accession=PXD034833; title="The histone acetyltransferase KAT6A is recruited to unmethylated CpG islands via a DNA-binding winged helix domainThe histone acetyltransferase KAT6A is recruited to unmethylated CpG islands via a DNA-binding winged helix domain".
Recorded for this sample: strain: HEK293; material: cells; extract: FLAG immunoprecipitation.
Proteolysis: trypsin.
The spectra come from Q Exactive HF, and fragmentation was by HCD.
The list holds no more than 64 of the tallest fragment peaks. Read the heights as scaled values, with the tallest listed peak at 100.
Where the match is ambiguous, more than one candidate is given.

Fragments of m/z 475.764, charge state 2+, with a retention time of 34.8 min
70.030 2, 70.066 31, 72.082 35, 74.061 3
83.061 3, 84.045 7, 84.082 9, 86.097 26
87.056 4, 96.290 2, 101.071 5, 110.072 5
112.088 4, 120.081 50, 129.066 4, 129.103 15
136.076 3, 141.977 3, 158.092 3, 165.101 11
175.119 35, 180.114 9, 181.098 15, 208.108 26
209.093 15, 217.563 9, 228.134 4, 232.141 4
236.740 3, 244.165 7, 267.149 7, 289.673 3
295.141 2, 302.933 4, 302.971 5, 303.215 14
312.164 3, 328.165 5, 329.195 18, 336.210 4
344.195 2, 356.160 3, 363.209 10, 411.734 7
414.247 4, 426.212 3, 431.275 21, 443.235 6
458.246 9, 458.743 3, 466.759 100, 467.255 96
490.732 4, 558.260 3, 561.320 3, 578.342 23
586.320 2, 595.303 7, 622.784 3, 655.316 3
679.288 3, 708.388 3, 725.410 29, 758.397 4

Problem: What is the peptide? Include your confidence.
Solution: QPFFQKR
Est. probability: 99%

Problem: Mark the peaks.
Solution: immonium P = 70.066, immonium Q-NH3 = 84.045, immonium K-NH3 = 84.082, a_1 = 101.071, immonium R-NH3 = 112.088, immonium F = 120.081, y_1-NH3 = 158.092, y_1 = 175.119, b_2-H2O = 208.108, b_2-NH3 = 209.093, y_4²⁺ = 289.673, y_2 = 303.215, b_3-NH3 = 356.160, y_5²⁺ = 363.209, y_6²⁺ = 411.734, y_3-NH3 = 414.247, y_3 = 431.275, prec-H2O²⁺ = 466.759, prec-NH3²⁺ = 467.255, y_4-NH3 = 561.320, y_4 = 578.342, y_5-NH3 = 708.388, y_5 = 725.410, b_6-H2O = 758.397

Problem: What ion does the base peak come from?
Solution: The identity of the m/z 466.759 peak is prec-H2O²⁺: the whole peptide after loss of water.